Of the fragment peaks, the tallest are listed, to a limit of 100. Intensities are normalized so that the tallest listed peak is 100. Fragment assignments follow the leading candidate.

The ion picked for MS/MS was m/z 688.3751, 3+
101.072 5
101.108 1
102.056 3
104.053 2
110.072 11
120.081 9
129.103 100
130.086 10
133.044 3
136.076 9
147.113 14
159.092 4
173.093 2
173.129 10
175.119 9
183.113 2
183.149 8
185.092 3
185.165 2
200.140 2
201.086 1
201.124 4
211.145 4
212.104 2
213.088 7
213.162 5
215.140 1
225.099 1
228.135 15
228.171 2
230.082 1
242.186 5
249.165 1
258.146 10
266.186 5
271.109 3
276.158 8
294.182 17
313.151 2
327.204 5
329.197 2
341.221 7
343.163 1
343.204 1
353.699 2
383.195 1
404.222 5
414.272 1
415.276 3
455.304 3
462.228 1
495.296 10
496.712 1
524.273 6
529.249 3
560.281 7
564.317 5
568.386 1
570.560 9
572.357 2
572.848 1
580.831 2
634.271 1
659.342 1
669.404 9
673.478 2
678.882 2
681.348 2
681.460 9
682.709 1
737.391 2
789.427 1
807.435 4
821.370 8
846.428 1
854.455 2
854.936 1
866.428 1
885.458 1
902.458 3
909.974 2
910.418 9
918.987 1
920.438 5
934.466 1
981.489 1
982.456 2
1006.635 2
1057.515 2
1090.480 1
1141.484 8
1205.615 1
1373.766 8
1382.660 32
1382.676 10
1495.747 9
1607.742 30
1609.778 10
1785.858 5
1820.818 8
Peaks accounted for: 147.113 y1+, 294.182 y2+, 524.273 y4+, 821.370 y6+, 920.438 y7+, 1057.515 y8+, 529.249 y8++, 1382.660 y11+, 1495.747 y12+, 854.455 y14++, 228.171 b2+, 455.304 b4+, 568.386 b5+, 681.460 b6+, 1006.635 b9+, 572.357 b10++, 885.458 b15++, 129.103 y1-H2O+, 130.086 y1-NH3+, 909.974 y15-NH3++, 211.145 b2-NH3+, 101.108 a1+, 682.709 precursor-NH3+++, 327.204 int(VQV), 341.221 int(QVI), 101.072 immonium Q, 102.056 immonium E, 110.072 immonium H, 120.081 immonium F, 133.044 immonium C(cam)
Best candidate: KVQVILPIDHVC(+57.02)HTEFK, near certain, 99%
Mods: carbamidomethylation on C12
Formula: C94H151N25O25S
Intensity explained: 48%
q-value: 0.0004
Order not fixed by the main ion series: K1-V2, P7-D9, C12-H13, T14-E15

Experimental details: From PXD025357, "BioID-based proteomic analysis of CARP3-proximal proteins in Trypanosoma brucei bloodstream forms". Origin (species): Trypanosoma brucei. Sample details: material: cells; time: bloodstream form. Protease used: trypsin. Instrument = Q Exactive. Where isotope peaks gave a fragment's charge, it was converted to its singly charged m/z.